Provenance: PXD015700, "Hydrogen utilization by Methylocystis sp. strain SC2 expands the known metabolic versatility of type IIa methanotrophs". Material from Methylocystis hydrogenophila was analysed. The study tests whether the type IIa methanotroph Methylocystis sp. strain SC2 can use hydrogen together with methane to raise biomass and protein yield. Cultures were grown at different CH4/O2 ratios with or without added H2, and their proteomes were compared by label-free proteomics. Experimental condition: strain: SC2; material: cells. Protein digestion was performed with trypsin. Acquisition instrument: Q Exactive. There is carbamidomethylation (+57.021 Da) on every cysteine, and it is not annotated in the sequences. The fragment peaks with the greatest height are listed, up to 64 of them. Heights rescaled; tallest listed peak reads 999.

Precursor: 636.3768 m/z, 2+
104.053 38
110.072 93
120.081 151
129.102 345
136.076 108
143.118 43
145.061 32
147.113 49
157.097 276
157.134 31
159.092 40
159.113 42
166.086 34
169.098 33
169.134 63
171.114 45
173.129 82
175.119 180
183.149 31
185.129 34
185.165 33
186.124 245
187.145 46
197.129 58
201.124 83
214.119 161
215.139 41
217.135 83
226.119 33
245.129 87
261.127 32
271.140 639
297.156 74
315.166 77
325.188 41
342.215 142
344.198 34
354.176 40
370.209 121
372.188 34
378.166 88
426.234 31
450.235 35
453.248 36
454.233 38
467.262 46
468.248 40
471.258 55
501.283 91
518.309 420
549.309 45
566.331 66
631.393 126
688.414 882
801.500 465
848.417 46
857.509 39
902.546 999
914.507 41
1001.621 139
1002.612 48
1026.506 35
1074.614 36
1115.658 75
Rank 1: GVNVTLGLPFVR
Probability: 99%
Modified residues: none
Elemental formula: C59H98N16O15
Precursor error: -0.6 ppm
Share of listed intensity explained: 82%
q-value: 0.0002
Precursor neutral mass: 1270.739 Da
Stretches of unproven order: G1-V2, P9-V11
Peaks accounted for: 120.081 (imm F), 129.102 (a2), 143.118 (int. LG-CO), 157.097 (b2), 171.114 (int. LG), 173.129 (int. VT-CO), 175.119 (y1), 186.124 (int. VN-CO), 187.145 (int. TL-CO), 197.129 (int. TL-H2O), 201.124 (int. VT), 214.119 (int. VN), 215.139 (int. TL), 217.135 (int. PF-CO), 245.129 (int. PF), 271.140 (b3), 297.156 (int. NVT-H2O), 315.166 (int. NVT), 342.215 (a4), 344.198 (int. PFV), 370.209 (b4), 453.248 (b5-H2O), 454.233 (b5-NH3), 471.258 (b5), 501.283 (y4-NH3), 518.309 (y4), 566.331 (b6-H2O), 631.393 (y5), 688.414 (y6), 801.500 (y7), 902.546 (y8), 1001.621 (y9), 1115.658 (y10)